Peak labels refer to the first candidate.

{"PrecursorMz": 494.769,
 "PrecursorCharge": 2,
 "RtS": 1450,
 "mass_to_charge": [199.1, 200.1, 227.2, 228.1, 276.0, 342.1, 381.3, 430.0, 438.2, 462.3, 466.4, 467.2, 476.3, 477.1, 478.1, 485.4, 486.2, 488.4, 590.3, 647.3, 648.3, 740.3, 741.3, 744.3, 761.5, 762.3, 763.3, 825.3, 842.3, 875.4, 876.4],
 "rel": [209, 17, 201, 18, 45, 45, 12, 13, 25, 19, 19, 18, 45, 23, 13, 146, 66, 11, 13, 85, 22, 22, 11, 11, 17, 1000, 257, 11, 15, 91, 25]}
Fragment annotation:
276.0  y2 +EK
476.3  y4 +SL
647.3  y6 +GN
762.3  y7 +D
875.4  y8 +L
438.2  y8(2+)
227.2  b2 +IL
342.1  b3 +D
199.1  a2
485.4  precursor-H2O(2+)
648.3  y6 iso1
763.3  y7 iso1
876.4  y8 iso1
Peptide: ILDGNSLEK 99%
PTMs: none | Molecular formula: C42H73N11O16 | Calculated monoisotopic mass: 987.5237 Da | Backbone bonds with an ion: 5 of 8 | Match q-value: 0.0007 | Observed mass: 987.523 Da | Termini: one end was not made by the enzyme

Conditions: Sample conditions: run type: standard; material: synthetic tryptic peptide pool. The fragmentation method was CID, and the measurements were made on Orbitrap Fusion ETD. Fragment m/z values are accurate only to about 0.5. These are synthetic peptides, not a digest.